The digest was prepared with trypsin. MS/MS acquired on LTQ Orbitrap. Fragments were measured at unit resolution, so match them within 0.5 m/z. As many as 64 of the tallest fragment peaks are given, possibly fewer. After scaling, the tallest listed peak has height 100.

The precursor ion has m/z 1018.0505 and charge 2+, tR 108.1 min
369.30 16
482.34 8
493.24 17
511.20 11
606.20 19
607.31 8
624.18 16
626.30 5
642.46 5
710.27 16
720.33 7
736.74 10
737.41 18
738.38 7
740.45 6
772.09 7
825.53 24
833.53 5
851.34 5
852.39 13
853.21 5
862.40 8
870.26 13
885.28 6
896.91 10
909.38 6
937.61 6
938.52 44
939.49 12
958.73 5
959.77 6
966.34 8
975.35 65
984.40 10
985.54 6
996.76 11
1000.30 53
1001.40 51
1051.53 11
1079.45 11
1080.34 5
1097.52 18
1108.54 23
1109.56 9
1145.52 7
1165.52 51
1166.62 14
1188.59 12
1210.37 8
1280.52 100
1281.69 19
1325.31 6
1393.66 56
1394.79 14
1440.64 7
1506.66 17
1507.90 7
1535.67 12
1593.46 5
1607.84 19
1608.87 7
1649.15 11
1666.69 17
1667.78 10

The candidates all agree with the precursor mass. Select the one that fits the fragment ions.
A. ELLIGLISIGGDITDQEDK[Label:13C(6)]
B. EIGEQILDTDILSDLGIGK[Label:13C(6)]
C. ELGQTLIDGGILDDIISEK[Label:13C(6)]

C: ELGQTLIDGGILDDIISEK[Label:13C(6)]. Matched ions (b and y): 2 for A, 2 for B and 21 for C.

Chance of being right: 99%
Annotation:
y3: 369.30
y4: 482.34
b5-H2O: 511.20
b6-H2O: 624.18
b6: 642.46
y6: 710.27
b7-H2O: 737.41
y7: 825.53
b8-H2O: 852.39
b8: 870.26
y17 2+: 896.91
b9-H2O: 909.38
y8: 938.52
y8 isotope: 939.49
b10-H2O: 966.34
b10: 984.40
b10 isotope: 985.54
y9: 1051.53
b11-H2O: 1079.45
b11: 1097.52
y10: 1108.54
y10 isotope: 1109.56
y11: 1165.52
y11 isotope: 1166.62
b12: 1210.37
y12: 1280.52
y12 isotope: 1281.69
y13: 1393.66
y13 isotope: 1394.79
b14: 1440.64
y14: 1506.66
b15-H2O: 1535.67
y15: 1607.84
y15 isotope: 1608.87
b16: 1666.69
b16 isotope: 1667.78